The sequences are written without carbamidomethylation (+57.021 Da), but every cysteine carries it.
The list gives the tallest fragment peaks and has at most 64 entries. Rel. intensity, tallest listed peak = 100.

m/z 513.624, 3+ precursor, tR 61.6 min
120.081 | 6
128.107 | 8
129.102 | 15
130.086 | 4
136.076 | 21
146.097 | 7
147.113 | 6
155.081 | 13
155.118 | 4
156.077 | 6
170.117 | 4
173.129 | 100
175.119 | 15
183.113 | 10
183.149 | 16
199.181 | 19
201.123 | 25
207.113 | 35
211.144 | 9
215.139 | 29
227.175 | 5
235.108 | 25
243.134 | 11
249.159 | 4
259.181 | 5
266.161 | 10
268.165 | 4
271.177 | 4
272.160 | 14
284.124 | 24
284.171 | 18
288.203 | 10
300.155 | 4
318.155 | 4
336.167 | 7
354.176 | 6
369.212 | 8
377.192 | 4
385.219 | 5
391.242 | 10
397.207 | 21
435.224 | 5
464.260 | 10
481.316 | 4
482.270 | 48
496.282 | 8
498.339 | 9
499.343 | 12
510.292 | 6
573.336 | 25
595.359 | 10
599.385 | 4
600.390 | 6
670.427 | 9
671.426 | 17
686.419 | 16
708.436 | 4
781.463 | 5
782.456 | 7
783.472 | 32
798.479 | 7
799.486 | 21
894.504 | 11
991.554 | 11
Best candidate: TVAYIPGEIIPTHK
Assignment confidence: 99%
Modified residues: none; Theoretical neutral mass: 1537.8504 Da; Bond coverage: 11 of 13; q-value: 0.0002; Source protein: D-alanine--D-alanine ligase (ddl, Q73JN2); Species: Treponema denticola; Residues whose order the peaks leave open: T1-V2, G7-E8
Assignments:
129.102 y1-18
130.086 y1-17
136.076 Imm-Y
147.113 y1
173.129 a2
183.113 b2-18
201.123 b2
266.161 y2-18
268.165 int. IPG
272.160 b3
284.124 int. PGE
284.171 y2
300.155 int. GEI
318.155 int. PTH-18
336.167 int. PTH
385.219 y3
397.207 int. IPGE
435.224 b4
464.260 y4-18
482.270 y4
496.282 y9^2
510.292 int. PGEII
595.359 y5
708.436 y6
894.504 y8
991.554 y9

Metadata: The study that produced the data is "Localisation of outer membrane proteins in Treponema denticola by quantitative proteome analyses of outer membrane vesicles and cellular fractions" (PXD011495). The sample analysed here came from Treponema denticola ATCC 35405. Cleavage enzyme: trypsin. Source instrument: Q Exactive.